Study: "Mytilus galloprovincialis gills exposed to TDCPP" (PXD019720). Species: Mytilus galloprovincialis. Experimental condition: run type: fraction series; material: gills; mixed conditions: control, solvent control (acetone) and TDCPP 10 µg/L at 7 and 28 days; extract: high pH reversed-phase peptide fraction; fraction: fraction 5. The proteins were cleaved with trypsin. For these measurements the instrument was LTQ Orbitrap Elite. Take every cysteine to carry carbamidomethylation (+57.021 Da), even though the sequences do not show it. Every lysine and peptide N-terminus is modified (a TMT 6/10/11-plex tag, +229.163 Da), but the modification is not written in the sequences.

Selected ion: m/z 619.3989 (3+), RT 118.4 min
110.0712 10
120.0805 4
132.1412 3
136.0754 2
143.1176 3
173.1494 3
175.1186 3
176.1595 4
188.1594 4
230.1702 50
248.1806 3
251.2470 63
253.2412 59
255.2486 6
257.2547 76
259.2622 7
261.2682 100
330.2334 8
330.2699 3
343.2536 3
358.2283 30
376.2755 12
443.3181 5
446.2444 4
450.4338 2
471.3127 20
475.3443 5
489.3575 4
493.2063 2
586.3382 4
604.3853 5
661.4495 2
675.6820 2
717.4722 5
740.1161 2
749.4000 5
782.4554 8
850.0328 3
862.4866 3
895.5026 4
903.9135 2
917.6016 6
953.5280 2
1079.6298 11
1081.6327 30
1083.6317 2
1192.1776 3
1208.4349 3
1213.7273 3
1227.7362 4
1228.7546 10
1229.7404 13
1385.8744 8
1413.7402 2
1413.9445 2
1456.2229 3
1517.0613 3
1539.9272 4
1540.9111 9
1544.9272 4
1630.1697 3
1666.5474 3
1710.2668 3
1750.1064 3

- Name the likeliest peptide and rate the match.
  QIPVDKLEVK
Match confidence: confident, 99%
Next best: none found

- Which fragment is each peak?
  230.1702 tag ion, 358.2283 b1, 471.3127 b2, 376.2755 y1, 330.2334 a1, 782.4554 b5, 1385.8744 y8, 475.3443 y2, 604.3853 y3, 443.3181 a2, 717.4722 y4

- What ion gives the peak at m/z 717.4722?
  mz=717.4722; ion=y4; description=the last 4 residues (LEVK), charge 1+

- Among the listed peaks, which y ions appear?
  y1, y2, y3, y4 and y8.

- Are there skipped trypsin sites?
  The peptide has 1, after K6.

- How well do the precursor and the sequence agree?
  Theoretical m/z = 619.3990, thus error = -0.1 ppm.